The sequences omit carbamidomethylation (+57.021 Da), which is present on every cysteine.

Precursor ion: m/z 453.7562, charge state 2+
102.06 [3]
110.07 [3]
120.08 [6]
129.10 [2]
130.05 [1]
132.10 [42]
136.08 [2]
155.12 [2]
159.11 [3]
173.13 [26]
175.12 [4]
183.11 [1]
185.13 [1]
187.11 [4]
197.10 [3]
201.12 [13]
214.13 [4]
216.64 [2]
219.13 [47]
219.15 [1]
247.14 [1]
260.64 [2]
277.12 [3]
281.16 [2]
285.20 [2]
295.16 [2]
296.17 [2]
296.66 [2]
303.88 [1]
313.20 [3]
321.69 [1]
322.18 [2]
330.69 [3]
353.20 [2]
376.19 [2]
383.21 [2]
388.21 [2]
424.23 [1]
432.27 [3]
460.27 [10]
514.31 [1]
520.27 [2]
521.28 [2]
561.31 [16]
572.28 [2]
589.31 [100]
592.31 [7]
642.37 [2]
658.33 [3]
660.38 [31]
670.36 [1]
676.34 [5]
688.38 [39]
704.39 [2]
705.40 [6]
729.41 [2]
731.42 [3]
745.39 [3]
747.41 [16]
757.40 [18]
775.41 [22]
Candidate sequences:
- GRVFEVSL: very high, 99%
PTMs: none
Chemical formula: C41H67N11O12
Precursor error: +0.9 ppm
Explained intensity: 80%
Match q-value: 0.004
From protein: Small ribosomal subunit protein eS1 (RPS3A, P61247)
Residues: 64-71
Organism: Homo sapiens
Stretches of unproven order: G1-R2
Ions assigned: 102.06 immonium E | 120.08 immonium F | 132.10 y1+ | 159.11 internal-VS-CO | 187.11 internal-VS | 197.10 b2-NH3+ | 201.12 y2-H2O+ | 214.13 b2+ | 219.13 y2+ | 247.14 internal-VF | 277.12 internal-FE | 285.20 a3+ | 295.16 b5++ | 296.17 b3-NH3+ | 313.20 b3+ | 376.19 internal-VFE | 388.21 b7++ | 432.27 a4+ | 460.27 b4+ | 561.31 a5+ | 572.28 b5-NH3+ | 589.31 b5+ | 660.38 a6+ | 670.36 b6-H2O+ | 688.38 b6+ | 747.41 a7+ | 757.40 b7-H2O+ | 775.41 b7+

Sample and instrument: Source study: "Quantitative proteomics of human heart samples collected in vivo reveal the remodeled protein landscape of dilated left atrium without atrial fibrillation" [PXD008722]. Biological source: Homo sapiens. Sample details: material: right atrium biopsy; clinical group: mitral valve regurgitation; fraction: 4. Peptides were generated by digestion with trypsin. Setup: Q Exactive, HCD.